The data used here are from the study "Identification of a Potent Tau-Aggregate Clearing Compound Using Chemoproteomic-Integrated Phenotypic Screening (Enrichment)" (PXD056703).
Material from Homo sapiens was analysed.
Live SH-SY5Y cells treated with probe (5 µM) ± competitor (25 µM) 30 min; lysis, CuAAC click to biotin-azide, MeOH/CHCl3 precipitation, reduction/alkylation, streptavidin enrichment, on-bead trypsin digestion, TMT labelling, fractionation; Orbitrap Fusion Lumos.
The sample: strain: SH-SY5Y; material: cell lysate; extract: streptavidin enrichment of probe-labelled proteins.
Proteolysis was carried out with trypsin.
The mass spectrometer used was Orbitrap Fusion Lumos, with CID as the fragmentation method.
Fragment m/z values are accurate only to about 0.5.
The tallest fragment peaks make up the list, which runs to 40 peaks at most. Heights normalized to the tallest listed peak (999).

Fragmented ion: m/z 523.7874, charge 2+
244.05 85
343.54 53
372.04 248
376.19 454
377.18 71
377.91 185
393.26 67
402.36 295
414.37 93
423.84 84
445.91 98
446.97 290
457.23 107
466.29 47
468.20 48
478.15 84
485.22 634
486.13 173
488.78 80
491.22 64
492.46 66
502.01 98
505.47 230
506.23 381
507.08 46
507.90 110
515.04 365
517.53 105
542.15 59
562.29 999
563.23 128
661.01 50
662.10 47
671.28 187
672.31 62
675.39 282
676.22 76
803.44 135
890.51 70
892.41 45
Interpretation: DQQIGEK(+229.16) [0.99]
Error: -0.4 ppm
Bonds covered: 6 of 6
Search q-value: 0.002
From protein: DNA replication licensing factor MCM2 (MCM2, P49736)
Observed mass: 1045.560 Da
Order taken from the database: none
Annotation:
  562.29 y3
  485.22 b4
  376.19 y1
  515.04 p-H2O^2
  402.36 y5^2
  675.39 y4
  372.04 b3
  505.47 y2
  671.28 b6
  486.13 b4 M+1
  803.44 y5
  563.23 y3 M+1
  457.23 a4 or y6-H2O^2
  244.05 b2
  676.22 y4 M+1
  377.18 y1 M+1
  393.26 y5-H2O^2
  672.31 b6 M+1
  542.15 b5
  468.20 b4-NH3
  466.29 y6^2